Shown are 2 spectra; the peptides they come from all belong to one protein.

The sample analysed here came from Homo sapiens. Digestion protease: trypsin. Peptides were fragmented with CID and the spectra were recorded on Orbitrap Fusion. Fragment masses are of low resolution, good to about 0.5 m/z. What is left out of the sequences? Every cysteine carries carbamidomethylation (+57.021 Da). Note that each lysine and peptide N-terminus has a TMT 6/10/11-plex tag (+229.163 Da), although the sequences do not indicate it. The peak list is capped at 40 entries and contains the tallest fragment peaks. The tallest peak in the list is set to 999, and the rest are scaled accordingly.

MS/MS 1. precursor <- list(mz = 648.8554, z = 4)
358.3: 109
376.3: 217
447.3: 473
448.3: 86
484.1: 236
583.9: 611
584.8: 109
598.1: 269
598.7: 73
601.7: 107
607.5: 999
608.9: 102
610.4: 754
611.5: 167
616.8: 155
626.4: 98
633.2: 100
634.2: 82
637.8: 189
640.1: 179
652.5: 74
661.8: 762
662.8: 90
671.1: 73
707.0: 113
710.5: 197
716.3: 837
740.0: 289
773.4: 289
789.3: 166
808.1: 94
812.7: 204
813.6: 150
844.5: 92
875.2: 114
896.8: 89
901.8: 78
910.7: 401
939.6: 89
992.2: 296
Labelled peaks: 376.3 y1, 447.3 y2, 610.4 y3, 773.4 y4, 844.5 y5, 939.6 y12 2+, 484.1 b8 3+, 789.3 b9 2+, 875.2 b11 2+, 583.9 b11 3+, 910.7 b12 2+, 607.5 b12 3+, 992.2 b13 2+, 661.8 b13 3+, 740.0 b15 3+, 716.3 b14 3+ or b8-H2O 2+, 448.3 y2 isotope, 611.5 y3 isotope
First choice: REAETFKEQGNAYYAK
P(correct): 99%

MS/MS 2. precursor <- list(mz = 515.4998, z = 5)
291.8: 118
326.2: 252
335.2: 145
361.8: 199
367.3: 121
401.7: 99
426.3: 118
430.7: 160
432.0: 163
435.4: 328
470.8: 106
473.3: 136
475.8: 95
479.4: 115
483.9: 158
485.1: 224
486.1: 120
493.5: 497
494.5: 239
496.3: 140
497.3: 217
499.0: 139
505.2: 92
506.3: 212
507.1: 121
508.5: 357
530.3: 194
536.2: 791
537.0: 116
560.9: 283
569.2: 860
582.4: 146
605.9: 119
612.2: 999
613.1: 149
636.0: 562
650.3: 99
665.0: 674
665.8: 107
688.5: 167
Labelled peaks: 536.2 y7 3+, 569.2 y8 3+, 612.2 y9 3+, 636.0 y10 3+, 665.0 y11 3+, 367.3 b1, 582.4 b4, 291.8 b4 2+, 335.2 b5 2+, 435.4 b7 2+, 426.3 a2 or b7-H2O 2+
First choice: HSGASAEVQKEEEKK
P(correct): 99%

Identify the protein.
DnaJ homolog subfamily C member 7 (DNAJC7, Q99615).

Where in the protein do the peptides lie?
REAETFKEQGNAYYAK (26-41), HSGASAEVQKEEEKK (413-427).

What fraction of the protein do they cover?
31 of 494 amino acid residues (6%).